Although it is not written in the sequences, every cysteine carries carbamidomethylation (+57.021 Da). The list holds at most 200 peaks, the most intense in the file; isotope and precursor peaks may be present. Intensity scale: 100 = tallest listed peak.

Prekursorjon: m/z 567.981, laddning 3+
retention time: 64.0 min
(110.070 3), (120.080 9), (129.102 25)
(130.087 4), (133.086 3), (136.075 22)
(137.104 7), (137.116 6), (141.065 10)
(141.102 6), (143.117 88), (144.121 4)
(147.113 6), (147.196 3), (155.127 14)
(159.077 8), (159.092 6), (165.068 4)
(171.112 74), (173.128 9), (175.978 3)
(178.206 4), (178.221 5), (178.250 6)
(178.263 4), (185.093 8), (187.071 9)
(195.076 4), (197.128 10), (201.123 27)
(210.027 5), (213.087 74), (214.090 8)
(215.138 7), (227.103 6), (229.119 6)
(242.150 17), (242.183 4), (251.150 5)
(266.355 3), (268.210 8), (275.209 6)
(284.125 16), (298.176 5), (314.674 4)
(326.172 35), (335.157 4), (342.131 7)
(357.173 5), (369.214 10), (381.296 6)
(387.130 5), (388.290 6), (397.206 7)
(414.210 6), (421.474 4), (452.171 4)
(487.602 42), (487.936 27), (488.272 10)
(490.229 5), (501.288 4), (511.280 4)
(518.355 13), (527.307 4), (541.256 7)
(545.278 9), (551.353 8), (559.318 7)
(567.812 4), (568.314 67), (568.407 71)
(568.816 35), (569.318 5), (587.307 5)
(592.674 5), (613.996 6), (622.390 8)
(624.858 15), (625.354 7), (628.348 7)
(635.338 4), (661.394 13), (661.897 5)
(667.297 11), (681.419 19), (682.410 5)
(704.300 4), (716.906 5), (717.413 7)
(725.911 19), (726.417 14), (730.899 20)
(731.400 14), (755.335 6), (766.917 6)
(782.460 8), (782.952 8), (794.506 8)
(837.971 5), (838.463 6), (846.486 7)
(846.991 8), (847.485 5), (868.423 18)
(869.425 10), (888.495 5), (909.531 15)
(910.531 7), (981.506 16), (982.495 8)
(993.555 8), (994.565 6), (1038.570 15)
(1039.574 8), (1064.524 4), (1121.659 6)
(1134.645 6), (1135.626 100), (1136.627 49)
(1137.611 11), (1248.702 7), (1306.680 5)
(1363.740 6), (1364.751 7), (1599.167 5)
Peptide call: GLAPDLPEDLYHLIK(+8.01) (firm)
Intensity explained: 46%; Cleavages seen: 13 of 14; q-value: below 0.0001; Protein's organism: Homo sapiens; Observed mass: 1700.921 Da
Peak identities: 1135.626 is y9+, 143.117 is a2+, 171.112 is b2+, 1136.627 is y9+ 13C, 487.602 is y12+++, 326.172 is int PDL, 487.936 is y12+++ 13C, 136.075 is imm. Y, 730.899 is y12++, 681.419 is y5+, 242.150 is b3+, 284.125 is int APD, 1038.570 is y8+, 624.858 is y10++, 909.531 is y7+, 731.400 is y12++ 13C, 155.127 is y1+, 518.355 is y4+, 667.297 is int PDLPED, 488.272 is y12+++ 13C2, 794.506 is y6+, 268.210 is y2+, 1039.574 is y8+ 13C, 397.206 is int LAPD, 342.131 is int PED, 1364.751 is y11+ 13C, 625.354 is y10++ 13C, 559.318 is y9-H2O++, 1248.702 is y10+, 910.531 is y7+ 13C, 1363.740 is y11+, 755.335 is int PEDLYH, 381.296 is y3+, 137.116 is y1-H2O+, 511.280 is y8-NH3++, 144.121 is a2+ 13C, 110.070 is imm. H

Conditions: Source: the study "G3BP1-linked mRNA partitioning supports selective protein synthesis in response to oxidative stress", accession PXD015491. The material is from Homo sapiens. The sample: strain: PC-3; material: cells; extract: streptavidin pull-down of APEX-biotinylated proteins; silac mix: light empty-vector APEX control and heavy APEX-G3BP1. For digestion, trypsin was used. Data were collected with HCD fragmentation on Orbitrap Fusion Lumos.